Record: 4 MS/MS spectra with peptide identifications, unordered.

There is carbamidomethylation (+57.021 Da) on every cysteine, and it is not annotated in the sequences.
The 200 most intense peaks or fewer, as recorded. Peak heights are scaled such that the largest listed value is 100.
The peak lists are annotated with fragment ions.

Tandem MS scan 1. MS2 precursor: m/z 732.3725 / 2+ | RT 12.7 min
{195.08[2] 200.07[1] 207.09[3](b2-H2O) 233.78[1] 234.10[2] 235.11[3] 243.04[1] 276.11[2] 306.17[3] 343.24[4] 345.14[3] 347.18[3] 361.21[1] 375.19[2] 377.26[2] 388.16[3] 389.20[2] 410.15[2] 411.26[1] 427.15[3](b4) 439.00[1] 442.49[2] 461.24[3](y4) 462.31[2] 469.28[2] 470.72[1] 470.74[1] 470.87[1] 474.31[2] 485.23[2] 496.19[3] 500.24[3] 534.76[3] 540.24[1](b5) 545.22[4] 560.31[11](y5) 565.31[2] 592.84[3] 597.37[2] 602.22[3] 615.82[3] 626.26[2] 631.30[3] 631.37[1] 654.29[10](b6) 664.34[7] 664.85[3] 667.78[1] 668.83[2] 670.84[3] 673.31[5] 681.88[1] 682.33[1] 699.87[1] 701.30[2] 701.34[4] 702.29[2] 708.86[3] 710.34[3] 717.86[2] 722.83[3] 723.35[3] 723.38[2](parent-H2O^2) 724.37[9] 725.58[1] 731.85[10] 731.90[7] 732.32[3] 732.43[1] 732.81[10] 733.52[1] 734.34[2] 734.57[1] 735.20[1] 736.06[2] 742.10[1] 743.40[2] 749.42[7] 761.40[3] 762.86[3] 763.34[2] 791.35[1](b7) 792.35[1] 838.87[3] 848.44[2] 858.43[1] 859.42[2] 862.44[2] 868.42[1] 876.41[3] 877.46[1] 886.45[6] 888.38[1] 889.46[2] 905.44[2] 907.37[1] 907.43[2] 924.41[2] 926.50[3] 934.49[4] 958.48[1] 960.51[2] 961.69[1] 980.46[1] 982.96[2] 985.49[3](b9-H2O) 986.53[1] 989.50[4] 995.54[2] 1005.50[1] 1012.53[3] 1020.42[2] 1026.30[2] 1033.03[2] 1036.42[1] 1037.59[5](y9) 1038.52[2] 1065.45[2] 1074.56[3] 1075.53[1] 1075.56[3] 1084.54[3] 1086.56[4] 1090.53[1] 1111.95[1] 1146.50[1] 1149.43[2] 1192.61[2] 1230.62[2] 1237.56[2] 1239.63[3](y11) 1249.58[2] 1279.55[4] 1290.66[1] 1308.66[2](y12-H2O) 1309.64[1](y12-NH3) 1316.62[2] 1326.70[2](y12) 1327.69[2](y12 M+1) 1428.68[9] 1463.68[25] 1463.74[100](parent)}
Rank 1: HSSDINHLVTQGR (strong)
Calculated monoisotopic mass: 1462.7277 Da | Species: Mus musculus

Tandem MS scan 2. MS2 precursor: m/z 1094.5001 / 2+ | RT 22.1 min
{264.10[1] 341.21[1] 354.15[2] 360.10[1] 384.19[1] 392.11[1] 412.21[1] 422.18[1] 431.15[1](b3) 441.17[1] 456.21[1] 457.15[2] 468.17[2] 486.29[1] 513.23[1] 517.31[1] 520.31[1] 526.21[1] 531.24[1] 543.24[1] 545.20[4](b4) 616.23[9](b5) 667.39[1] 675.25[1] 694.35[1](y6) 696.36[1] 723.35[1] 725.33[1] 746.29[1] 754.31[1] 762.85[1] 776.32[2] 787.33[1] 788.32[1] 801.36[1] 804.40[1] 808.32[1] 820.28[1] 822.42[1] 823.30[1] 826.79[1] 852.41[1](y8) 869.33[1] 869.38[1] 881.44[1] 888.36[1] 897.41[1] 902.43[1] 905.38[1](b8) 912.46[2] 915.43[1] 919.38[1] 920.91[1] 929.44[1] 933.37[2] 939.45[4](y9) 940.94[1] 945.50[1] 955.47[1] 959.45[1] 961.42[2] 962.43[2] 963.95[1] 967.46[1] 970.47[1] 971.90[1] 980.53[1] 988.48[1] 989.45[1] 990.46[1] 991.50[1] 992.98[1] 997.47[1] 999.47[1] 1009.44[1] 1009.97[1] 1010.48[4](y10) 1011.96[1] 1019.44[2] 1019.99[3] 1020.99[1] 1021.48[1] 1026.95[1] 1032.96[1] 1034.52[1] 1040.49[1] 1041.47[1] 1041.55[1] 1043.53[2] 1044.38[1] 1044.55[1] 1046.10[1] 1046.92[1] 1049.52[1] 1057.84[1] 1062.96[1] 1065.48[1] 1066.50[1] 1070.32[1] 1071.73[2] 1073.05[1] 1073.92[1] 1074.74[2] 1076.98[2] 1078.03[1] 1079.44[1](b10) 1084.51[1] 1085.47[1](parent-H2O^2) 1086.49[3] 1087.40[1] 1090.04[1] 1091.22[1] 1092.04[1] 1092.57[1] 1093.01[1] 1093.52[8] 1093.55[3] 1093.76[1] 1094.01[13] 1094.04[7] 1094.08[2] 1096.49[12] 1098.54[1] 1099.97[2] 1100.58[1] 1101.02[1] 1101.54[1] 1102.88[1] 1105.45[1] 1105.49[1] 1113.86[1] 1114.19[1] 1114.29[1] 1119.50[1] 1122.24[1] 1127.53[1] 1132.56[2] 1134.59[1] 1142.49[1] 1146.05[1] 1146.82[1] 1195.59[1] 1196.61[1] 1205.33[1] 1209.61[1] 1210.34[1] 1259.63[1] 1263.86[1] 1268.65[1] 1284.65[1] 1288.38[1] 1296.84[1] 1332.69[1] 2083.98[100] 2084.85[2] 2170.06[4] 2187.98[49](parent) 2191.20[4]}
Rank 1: DWENASTTSSVASGTEYTGPK (strong)
Calculated monoisotopic mass: 2186.9604 Da | Species: Mus musculus

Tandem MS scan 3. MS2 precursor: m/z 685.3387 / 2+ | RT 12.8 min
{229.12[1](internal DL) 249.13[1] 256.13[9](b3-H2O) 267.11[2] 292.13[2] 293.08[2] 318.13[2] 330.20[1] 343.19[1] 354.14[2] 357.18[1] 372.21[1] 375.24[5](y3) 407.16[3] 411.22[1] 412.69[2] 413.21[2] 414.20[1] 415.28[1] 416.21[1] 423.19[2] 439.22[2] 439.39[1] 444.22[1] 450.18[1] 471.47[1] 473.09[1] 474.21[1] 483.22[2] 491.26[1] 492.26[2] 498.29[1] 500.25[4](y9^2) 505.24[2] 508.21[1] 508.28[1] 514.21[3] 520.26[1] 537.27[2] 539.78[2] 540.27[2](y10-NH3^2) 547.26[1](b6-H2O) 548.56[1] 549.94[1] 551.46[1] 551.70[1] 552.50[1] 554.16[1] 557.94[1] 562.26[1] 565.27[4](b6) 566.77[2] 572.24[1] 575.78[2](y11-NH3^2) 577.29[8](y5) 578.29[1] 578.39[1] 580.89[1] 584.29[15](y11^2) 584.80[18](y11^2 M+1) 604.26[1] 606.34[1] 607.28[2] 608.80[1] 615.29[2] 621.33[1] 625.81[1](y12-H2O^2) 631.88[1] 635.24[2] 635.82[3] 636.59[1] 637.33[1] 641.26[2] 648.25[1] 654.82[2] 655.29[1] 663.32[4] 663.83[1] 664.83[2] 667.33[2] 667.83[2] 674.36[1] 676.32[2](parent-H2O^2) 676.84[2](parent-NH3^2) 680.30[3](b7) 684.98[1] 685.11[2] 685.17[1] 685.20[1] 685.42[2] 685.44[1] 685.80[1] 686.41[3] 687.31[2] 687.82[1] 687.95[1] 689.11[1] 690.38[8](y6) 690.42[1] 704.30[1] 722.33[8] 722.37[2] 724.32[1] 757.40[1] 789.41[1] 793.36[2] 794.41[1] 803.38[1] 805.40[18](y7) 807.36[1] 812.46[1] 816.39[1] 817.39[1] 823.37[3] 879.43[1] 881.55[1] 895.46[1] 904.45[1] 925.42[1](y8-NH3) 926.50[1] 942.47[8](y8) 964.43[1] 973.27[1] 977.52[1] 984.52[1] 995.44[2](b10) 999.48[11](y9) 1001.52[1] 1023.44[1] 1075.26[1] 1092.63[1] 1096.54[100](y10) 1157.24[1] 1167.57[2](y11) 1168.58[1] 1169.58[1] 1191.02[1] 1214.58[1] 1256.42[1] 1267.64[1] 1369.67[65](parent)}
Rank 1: TTAPGHDLSDTVR (very strong)
Calculated monoisotopic mass: 1368.6634 Da | Species: Mus musculus

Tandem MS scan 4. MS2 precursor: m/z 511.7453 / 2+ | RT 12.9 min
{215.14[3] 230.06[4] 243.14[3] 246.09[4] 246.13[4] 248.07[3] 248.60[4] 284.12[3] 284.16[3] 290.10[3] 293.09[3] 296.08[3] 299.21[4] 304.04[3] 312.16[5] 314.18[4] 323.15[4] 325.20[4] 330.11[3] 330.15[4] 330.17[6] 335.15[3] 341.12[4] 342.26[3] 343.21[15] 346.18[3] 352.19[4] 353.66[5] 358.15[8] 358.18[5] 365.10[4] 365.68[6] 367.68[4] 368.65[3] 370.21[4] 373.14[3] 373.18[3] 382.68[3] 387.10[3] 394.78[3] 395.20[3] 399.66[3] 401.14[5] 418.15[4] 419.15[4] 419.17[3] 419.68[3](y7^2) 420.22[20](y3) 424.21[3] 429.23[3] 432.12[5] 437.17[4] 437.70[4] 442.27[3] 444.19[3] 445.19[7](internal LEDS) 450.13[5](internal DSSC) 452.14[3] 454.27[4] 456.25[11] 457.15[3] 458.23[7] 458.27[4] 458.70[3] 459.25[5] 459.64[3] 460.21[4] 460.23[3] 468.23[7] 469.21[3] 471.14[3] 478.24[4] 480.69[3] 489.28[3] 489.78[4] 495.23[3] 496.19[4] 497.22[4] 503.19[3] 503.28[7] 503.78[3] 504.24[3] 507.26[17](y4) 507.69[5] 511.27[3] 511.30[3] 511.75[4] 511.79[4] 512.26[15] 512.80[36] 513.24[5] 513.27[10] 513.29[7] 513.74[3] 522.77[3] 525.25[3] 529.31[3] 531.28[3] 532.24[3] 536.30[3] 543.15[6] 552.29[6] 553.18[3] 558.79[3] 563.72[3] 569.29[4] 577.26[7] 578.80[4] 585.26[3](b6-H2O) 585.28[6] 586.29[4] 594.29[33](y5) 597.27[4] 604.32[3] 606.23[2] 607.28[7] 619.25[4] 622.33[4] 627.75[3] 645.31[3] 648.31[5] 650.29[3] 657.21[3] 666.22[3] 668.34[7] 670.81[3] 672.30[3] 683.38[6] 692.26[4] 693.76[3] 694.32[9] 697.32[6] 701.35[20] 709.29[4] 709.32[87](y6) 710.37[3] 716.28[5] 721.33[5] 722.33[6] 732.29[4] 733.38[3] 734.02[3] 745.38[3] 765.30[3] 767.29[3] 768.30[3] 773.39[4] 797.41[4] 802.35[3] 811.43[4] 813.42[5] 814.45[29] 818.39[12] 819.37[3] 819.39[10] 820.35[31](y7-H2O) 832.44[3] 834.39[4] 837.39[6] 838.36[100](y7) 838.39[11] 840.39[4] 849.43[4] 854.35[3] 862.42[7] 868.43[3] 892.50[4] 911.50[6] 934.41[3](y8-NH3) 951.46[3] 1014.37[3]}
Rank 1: ALEDSSCLK (very strong)
Calculated monoisotopic mass: 1021.4750 Da | Species: Mus musculus

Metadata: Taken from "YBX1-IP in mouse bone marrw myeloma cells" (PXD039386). The sample was obtained from Mus musculus. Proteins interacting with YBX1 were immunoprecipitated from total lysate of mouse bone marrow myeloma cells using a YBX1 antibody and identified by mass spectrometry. Cell lysis, YBX1 immunoprecipitation, SDS-PAGE, in-gel reduction (DTT), alkylation (iodoacetamide) and trypsin digestion, peptide extraction with acetonitrile/formic acid; LC-MS/MS on Q Exactive HF. Sample conditions: material: bone marrow myeloma cells; treatment: immunoprecipitation with anti-YBX1 antibody; extract: YBX1 immunoprecipitate, in-gel trypsin digest. The digest was prepared with trypsin. MS2 spectra: CID, acquired on Q Exactive HF.